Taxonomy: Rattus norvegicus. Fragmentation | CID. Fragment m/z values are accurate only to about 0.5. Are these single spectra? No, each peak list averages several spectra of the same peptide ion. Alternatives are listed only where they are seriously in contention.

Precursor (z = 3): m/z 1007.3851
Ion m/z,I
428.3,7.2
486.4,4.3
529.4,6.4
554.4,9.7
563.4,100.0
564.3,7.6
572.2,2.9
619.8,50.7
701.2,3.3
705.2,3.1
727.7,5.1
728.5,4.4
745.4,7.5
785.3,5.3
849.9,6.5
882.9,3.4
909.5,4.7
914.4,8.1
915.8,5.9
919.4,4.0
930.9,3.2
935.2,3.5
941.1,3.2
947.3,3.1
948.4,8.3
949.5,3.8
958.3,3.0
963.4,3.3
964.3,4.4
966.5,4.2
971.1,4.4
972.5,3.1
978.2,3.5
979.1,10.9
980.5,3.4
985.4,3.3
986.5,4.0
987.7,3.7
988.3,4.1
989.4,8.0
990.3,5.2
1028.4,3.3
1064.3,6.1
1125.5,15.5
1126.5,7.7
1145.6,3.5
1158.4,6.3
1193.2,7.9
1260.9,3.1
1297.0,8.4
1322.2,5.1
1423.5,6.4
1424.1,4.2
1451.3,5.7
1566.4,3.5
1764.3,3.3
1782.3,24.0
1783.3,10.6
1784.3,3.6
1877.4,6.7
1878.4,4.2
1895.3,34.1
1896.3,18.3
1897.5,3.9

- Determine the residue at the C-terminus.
  R, arginine.

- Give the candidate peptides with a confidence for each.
  1. DDDDDEDDEEEEDSELPGPESETPGVR (99%)

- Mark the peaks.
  [(428.3, "y4"), (486.4, "y9++"), (529.4, "y5"), (554.4, "y11-H2O++"), (563.4, "y11++"), (619.8, "y12++"), (705.2, "b6"), (745.4, "y7"), (785.3, "y15++"), (849.9, "y16++"), (882.9, "b15-H2O++"), (914.4, "y17++"), (935.2, "b8"), (948.4, "b16++"), (979.1, "y18++"), (1028.4, "y10"), (1064.3, "b9"), (1125.5, "y11"), (1126.5, "y11 isotope"), (1158.4, "y21++"), (1193.2, "b10"), (1297.0, "b23++"), (1322.2, "b11"), (1451.3, "b12"), (1566.4, "b13"), (1782.3, "b15"), (1783.3, "b15 isotope"), (1895.3, "b16"), (1896.3, "b16 isotope")]

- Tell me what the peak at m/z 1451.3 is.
  Ion: b12. m/z: 1451.3. Corresponds to the first 12 residues (DDDDDEDDEEEE), charge 1+.

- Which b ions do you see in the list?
  b6, b8, b9, b10, b11, b12, b13, b15, b16 and b23.